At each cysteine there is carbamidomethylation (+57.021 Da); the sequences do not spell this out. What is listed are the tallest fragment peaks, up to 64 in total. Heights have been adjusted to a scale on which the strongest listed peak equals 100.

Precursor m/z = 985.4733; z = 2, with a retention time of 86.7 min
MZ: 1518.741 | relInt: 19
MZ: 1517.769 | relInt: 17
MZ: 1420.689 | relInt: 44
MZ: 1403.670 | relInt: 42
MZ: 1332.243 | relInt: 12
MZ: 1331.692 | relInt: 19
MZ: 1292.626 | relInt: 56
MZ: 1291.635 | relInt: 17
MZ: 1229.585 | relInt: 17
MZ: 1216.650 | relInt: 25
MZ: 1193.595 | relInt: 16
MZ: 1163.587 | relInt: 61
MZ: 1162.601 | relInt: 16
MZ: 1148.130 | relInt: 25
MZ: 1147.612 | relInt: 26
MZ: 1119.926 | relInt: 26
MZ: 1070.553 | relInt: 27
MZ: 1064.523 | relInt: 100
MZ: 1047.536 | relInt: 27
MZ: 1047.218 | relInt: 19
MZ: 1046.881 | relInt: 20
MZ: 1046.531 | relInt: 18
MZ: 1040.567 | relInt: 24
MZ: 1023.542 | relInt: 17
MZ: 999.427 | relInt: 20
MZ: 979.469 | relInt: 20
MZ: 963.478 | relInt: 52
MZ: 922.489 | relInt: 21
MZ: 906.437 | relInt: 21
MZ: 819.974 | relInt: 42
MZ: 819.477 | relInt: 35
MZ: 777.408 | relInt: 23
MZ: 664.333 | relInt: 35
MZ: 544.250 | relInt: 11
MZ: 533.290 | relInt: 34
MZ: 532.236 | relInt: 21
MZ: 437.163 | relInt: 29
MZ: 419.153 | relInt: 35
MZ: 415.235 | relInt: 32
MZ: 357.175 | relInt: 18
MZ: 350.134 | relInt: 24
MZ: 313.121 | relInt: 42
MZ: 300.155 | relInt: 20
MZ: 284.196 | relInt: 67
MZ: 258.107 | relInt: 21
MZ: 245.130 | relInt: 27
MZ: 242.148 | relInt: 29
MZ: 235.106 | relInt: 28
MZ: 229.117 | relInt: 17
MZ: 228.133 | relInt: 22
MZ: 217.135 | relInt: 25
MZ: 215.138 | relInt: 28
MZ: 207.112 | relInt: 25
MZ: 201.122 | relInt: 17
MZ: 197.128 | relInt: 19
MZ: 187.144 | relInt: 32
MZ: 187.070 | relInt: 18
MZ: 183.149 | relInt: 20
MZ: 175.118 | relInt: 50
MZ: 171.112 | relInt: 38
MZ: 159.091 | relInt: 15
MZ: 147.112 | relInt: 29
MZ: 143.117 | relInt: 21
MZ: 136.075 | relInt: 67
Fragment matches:
- y1 +K, 147.112
- y5, 533.290
- y6 +M, 664.333
- y7 +I, 777.408
- y9 +GE, 963.478
- y10 +T, 1064.523
- y11 +V, 1163.587
- y12 +E, 1292.626
- y13 +Q, 1420.689
- b2 +AY, 235.106
- b3 +D, 350.134
- b4 +S, 437.163
- y13-NH3, 1403.670
- b4-H2O, 419.153
- b5-H2O, 532.236
- a2, 207.112
- internal-GE, 187.070
- internal-SI, 201.122
- internal-IM-CO, 217.135
- internal-EV, 229.117
- internal-IQ, 242.148
- internal-IM, 245.130
- internal-QE, 258.107
- internal-GEI, 300.155
- internal-QEV, 357.175
- Y immonium, 136.075
Candidates, best first: {"AYDSIQEVTGEIMGSLEK": "99%"}
Modifications: none | Formula: C84H136N20O32S | Monoisotopic mass: 1968.9350 Da | Precursor error: -1.5 ppm | Explained intensity: 49% | From protein: Peroxisomal multifunctional enzyme type 2 (100123018, A0A7M7G8S9) | Residues: 286-303 | Taxon: Nasonia vitripennis | Residues whose order the peaks leave open: A1-Y2, G10-E11, G14-E17

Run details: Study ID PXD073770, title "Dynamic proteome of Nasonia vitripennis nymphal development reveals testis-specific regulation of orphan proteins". The sample derives from Nasonia vitripennis. Enzymatic digestion was performed using trypsin. Mass spectrometer: Q Exactive HF.